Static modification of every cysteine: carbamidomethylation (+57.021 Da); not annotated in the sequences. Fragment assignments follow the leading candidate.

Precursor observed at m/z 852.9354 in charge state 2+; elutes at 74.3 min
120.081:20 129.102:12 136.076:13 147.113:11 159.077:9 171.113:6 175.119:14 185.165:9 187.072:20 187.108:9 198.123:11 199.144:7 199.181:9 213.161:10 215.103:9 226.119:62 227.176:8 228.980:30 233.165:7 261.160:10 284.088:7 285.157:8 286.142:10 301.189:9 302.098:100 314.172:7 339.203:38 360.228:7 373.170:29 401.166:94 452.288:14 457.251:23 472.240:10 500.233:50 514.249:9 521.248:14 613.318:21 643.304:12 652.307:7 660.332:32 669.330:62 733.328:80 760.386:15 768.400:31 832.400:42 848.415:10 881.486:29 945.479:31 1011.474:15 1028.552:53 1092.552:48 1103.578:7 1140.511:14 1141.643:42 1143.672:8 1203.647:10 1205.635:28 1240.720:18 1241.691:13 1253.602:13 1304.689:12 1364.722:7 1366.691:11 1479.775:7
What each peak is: y1 +R (175.119), y4 +M[+15.9949]AQ (521.248), y6 +PD (733.328), y7 +V (832.400), y8 +L (945.479), y9 +F (1092.552), y10 +I (1205.635), y11 +V (1304.689), b2 +DA (187.072), b3 +D (302.098), b4 +V (401.166), b5 +V (500.233), b6 +I (613.318), b7 +F (760.386), y4-CH4SO (457.251), y6-CH4SO (669.330), y7-CH4SO (768.400), y8-CH4SO (881.486), y9-CH4SO (1028.552), b3-H2O (284.088), a2 (159.077), a4 (373.170), a5 (472.240), internal-VI-CO (185.165), internal-DV-CO (187.108), internal-VV (199.144), internal-VI (213.161), internal-DV (215.103), internal-IF-CO (233.165), internal-IF (261.160), internal-ADV (286.142), internal-DVV (314.172), internal-VIF (360.228), imm(F) (120.081)
Leading candidate: DADVVIFLVPDM[+15.9949]AQR
How sure: near certain
Runners-up: -
Modified residues: oxidation on M12
Chemical formula: C75H121N19O24S
Monoisotopic mass: 1703.8553 Da
Mass error: +0.6 ppm
Intensity explained: 66%
Cleavages seen: 10 of 14
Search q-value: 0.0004
Residues whose order the peaks leave open: D1-A2, P10-D11, M12-Q14

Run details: Conditions of this sample: organism: Metallosphaera javensis and Candidatus Micrarchaeota ARM-1; material: whole cells; treatment: co-culture with symbiont ARM-1. The protein sample was treated with trypsin for digestion. The peptide ions were fragmented by HCD; the mass spectrometer was Orbitrap Exploris 480.